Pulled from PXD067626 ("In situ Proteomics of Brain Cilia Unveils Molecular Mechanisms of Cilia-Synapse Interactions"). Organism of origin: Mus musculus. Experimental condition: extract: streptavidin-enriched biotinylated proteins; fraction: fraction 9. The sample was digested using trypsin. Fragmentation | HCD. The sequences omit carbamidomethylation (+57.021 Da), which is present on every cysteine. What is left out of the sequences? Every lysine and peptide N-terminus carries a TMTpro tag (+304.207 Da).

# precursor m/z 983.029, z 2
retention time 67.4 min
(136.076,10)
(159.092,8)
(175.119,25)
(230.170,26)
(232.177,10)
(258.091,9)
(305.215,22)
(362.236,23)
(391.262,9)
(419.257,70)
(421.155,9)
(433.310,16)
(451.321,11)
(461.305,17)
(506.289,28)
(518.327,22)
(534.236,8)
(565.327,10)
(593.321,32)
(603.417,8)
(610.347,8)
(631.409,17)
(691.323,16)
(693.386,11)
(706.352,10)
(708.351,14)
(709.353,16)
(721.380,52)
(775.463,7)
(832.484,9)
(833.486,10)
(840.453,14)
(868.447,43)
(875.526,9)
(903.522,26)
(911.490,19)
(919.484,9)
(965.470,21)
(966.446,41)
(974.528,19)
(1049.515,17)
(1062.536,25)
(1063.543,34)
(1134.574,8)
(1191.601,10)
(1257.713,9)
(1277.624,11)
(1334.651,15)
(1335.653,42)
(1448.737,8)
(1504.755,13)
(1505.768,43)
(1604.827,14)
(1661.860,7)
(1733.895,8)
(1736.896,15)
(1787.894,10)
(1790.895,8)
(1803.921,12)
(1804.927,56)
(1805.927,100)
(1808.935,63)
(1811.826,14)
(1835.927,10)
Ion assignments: 903.522 is b8; 175.119 is y1; 1062.536 is y9; 362.236 is b1; 518.327 is b3; 305.215 is cleaved tag; 631.409 is b4; 461.305 is b2; 691.323 is y5-NH3; 433.310 is a2; 1334.651 is y13; 708.351 is y5; 1504.755 is y15; 1277.624 is y12; 136.076 is immonium Y; 421.155 is int. PCY; 832.484 is b7; 875.526 is a8; 1257.713 is b12; 534.236 is int. LPCY; 603.417 is a4; 775.463 is b6
ID: GVGLGSGAPGSLPCYLR - very high
PTMs: only the fixed ones
Molecular formula: C80[13C]7H142N22[15N]2O25S
Calculated mass: 1964.0474 Da
Observed mass: 1964.043 Da
Order taken from the database: P9-L12, P13-L16